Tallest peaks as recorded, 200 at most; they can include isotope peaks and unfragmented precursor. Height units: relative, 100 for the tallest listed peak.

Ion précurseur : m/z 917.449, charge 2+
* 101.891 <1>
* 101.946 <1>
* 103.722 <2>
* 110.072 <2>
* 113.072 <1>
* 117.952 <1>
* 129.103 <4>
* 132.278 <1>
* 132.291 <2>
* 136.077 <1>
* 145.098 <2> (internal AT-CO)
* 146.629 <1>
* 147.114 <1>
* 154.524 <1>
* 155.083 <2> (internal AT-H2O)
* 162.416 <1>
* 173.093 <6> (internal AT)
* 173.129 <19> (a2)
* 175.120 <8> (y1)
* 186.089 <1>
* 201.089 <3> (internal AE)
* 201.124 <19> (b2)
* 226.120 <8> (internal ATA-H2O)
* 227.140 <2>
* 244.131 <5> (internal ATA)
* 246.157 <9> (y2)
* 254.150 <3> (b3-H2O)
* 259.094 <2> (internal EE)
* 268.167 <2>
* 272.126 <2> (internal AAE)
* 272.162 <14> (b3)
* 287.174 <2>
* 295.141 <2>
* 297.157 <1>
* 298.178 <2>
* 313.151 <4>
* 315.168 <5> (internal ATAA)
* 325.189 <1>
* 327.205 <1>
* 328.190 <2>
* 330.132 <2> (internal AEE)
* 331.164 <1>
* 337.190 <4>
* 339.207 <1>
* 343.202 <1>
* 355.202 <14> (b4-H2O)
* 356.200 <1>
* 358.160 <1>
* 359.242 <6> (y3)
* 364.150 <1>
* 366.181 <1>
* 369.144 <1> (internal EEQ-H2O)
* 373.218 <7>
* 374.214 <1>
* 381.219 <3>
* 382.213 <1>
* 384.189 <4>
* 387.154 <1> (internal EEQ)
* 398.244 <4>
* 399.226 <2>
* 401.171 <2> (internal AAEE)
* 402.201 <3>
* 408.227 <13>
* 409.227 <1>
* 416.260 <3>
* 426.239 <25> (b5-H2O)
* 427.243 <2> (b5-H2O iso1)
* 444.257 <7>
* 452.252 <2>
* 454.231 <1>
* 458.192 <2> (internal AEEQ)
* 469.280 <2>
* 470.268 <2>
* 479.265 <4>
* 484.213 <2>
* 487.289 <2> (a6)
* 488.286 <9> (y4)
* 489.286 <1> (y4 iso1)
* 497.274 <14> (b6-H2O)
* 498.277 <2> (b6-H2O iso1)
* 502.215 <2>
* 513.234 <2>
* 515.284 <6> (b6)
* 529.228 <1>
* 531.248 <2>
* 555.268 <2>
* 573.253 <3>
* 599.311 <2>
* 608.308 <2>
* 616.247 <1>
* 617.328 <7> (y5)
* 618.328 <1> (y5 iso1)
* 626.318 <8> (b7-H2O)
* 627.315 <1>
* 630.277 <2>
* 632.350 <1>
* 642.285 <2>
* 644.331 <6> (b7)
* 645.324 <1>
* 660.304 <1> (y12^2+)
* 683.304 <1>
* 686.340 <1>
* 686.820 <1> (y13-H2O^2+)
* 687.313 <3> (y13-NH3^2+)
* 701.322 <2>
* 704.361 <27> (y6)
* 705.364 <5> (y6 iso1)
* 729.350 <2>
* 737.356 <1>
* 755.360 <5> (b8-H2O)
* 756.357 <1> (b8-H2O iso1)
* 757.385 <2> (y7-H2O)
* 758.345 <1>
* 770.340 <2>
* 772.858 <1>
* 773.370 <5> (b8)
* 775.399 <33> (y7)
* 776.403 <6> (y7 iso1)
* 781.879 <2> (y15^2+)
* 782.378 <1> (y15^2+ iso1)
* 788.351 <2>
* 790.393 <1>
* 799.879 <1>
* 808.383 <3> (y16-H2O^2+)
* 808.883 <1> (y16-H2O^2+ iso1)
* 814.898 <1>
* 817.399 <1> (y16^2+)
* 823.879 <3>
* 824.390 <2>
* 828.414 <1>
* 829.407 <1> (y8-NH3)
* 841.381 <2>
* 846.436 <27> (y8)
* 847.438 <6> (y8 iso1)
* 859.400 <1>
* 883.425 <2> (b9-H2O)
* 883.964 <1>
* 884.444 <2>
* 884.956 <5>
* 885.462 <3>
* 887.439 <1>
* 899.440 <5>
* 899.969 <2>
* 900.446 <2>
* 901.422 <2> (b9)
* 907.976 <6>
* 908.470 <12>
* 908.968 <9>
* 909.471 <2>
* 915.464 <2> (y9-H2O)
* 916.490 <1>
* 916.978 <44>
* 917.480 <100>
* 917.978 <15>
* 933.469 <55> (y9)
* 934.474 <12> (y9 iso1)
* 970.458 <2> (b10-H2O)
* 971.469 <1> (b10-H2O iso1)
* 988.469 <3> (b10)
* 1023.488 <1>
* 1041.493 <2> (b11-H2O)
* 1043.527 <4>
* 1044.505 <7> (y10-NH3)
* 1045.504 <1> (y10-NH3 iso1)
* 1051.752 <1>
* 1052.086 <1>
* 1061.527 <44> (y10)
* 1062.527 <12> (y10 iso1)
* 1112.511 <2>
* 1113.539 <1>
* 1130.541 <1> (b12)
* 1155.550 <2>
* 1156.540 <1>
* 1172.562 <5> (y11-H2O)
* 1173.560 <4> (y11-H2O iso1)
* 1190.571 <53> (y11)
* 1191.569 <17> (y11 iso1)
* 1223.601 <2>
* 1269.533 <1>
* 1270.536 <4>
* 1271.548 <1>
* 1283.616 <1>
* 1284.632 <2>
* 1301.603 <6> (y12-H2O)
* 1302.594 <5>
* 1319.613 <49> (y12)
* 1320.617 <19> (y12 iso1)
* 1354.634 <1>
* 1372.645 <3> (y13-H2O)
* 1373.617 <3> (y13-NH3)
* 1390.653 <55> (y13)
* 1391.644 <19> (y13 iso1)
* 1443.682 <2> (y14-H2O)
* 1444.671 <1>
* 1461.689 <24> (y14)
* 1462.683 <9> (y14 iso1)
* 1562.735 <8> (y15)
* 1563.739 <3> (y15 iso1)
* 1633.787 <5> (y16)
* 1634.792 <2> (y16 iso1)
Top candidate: SIATAAEEQSAASEQ[+0.9840]IAR - secure
Chemical formula: C74H124N22O32
Cleavages seen: 16 of 17
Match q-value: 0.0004
Protein match: Methyl-accepting chemotaxis protein (DVU_2295, Q729Q4)
Residues: 717-734
Protein's organism: Nitratidesulfovibrio vulgaris
Stretches of unproven order: S1-I2

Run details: Organisms in this study: Nitratidesulfovibrio vulgaris str. Hildenborough and Methanococcus maripaludis S2. The sample: material: whole cells; medium: CCMA medium, anaerobic, 37 °C; time: stationary phase. Cleavage enzyme: trypsin. Measured on Orbitrap Exploris 480 (HCD).